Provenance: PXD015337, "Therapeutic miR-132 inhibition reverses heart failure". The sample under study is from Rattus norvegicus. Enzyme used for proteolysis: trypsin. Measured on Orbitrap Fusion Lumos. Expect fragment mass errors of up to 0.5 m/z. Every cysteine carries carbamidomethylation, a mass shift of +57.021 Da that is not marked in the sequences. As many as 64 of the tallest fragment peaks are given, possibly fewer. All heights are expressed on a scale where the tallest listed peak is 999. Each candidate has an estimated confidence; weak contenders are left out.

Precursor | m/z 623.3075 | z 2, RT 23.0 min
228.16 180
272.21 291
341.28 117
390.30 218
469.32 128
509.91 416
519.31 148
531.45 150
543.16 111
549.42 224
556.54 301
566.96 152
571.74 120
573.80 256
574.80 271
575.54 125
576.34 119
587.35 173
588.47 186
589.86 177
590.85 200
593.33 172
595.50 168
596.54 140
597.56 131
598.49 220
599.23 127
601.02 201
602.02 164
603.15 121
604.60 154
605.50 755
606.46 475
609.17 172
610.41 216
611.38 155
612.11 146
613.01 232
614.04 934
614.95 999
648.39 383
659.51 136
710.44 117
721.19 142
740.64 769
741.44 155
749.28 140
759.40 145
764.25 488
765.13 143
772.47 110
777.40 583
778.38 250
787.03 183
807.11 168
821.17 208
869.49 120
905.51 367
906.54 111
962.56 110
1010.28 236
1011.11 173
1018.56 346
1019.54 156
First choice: LNLQEEEGSAR
Confidence: high, 99%
Mods: none; Chemical formula: C50H84N16O21; Calculated mass: 1244.5997 Da; Precursor mass error: +0.6 ppm; Intensity explained: 32%; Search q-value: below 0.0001
Ions assigned: 614.04 is prec-H2O++, 777.40 is y7+, 509.91 is y9++, 648.39 is y6+, 905.51 is y8+, 1018.56 is y9+, 778.38 is y7+ M+1, 598.49 is b5+, 390.30 is y4+, 228.16 is b2+, 1019.54 is y9+ M+1, 566.96 is y10++, 519.31 is y5+, 759.40 is y7-H2O+, 469.32 is b4+, 710.44 is b6-NH3+, 341.28 is b3+, 906.54 is y8+ M+1